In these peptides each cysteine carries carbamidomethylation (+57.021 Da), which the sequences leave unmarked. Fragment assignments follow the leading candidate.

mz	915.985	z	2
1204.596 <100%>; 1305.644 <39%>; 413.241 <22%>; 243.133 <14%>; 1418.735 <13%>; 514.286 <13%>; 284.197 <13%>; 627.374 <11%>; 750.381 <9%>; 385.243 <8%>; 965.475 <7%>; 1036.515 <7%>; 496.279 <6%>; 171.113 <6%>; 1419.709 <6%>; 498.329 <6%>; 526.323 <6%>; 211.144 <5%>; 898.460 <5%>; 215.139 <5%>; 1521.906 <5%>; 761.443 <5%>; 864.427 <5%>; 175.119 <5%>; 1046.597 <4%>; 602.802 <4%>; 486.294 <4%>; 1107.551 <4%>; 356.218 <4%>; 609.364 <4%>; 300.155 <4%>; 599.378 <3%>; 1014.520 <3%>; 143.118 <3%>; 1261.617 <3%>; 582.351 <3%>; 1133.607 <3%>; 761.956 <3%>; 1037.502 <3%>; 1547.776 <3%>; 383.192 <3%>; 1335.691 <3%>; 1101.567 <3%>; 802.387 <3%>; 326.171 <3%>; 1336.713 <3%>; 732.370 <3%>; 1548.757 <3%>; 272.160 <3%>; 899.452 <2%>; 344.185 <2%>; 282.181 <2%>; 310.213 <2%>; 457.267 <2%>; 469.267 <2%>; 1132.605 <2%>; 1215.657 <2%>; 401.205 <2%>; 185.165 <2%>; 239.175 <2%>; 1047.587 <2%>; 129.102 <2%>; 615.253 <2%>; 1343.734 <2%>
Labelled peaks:
- a2+, 143.118
- b2+, 171.113
- y1+, 175.119
- IT internal, 215.139
- LE internal, 243.133
- b3+, 284.197
- EIT-H2O internal, 326.171
- EIT internal, 344.185
- ILE internal, 356.218
- a4+, 385.243
- b4+, 413.241
- LEIT internal, 457.267
- a5+, 498.329
- b5+, 526.323
- a6+, 599.378
- y11++, 602.802
- b6-H2O+, 609.364
- b6+, 627.374
- y6-H2O+, 732.370
- y6+, 750.381
- y7+, 864.427
- y8+, 965.475
- y9+, 1036.515
- y10+, 1107.551
- y11+, 1204.596
- y12+, 1305.644
- y13+, 1418.735
- y14+, 1547.776
Proposed sequence: GILEITPAATNPTFTER
Confidence: 0.99
Next best: none found
Modifications: none
Theoretical neutral mass: 1829.9523 Da
Explained intensity: 71%
Cleavage: one end was not made by the enzyme
Order not shown by the fragments: G1-I2, P12-E16

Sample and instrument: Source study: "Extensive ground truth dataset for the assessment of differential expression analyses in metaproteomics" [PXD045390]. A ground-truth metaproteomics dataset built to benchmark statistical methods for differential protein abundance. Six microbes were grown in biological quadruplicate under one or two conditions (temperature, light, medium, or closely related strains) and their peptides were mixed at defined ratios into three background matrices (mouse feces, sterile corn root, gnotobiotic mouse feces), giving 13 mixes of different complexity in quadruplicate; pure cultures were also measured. Enzyme used for proteolysis: trypsin. Spectra from Orbitrap Exploris 480, fragmentation method HCD.